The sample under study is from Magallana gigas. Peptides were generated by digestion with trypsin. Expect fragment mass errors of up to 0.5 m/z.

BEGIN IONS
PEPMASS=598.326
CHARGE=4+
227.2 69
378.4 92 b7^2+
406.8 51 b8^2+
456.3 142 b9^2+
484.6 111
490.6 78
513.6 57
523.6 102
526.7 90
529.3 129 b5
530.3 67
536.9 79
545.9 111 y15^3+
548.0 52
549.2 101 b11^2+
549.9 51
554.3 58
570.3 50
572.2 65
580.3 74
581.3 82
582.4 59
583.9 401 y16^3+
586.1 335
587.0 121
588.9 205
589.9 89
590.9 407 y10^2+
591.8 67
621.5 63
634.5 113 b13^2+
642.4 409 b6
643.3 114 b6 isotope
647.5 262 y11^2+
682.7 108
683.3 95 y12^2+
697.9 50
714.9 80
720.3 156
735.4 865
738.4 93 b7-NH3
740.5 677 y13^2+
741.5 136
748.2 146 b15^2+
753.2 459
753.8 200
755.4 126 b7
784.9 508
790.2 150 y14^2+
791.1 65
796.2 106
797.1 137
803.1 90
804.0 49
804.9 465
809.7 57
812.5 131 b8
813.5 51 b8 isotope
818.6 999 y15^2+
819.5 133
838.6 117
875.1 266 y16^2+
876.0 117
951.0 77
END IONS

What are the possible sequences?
{"KGTELLLGVDALGLNVYDKEDK": "99%"}

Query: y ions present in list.
y10, y11, y12, y13, y14, y15 and y16.